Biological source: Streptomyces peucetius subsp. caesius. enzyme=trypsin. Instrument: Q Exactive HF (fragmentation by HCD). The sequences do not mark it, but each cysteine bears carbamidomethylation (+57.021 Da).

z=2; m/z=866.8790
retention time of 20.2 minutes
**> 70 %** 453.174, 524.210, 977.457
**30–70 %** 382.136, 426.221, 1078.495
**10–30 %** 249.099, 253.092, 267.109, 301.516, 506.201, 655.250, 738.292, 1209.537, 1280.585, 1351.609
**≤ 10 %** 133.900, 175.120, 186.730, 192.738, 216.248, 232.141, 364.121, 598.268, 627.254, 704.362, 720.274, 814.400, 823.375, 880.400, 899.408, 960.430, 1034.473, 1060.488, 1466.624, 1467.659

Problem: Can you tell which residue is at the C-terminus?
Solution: Arginine [R].

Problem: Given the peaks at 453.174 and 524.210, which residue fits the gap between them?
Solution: The gap comes to 71.036. The residue that fits is alanine (A), residue mass 71.037.

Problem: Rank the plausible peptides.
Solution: [+42.0106]-SHDAAMTPGPQGDGHGR
Confidence: almost certain, 99%
Close rivals: none in contention

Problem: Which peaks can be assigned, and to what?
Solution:
| m/z | ion |
|---|---|
| 175.120 | y1 |
| 232.141 | y2 |
| 426.221 | y4 |
| 598.268 | y6 |
| 823.375 | y8 |
| 880.400 | y9 |
| 977.457 | y10 |
| 1078.495 | y11 |
| 1209.537 | y12 |
| 1280.585 | y13 |
| 1351.609 | y14 |
| 1466.624 | y15 |
| 267.109 | b2 |
| 382.136 | b3 |
| 453.174 | b4 |
| 524.210 | b5 |
| 655.250 | b6 |
| 960.430 | y10-17 |
| 1060.488 | y11-18 |
| 249.099 | b2-18 |
| 364.121 | b3-18 |
| 506.201 | b5-18 |
| 738.292 | b7-18 |
| 627.254 | a6 |
| 253.092 | HD internal |

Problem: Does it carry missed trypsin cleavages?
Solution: No missed sites.

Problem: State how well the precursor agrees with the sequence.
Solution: With a calculated m/z of 866.8764, the error comes to +3.0 ppm.

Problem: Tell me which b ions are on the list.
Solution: b2, b3, b4, b5 and b6.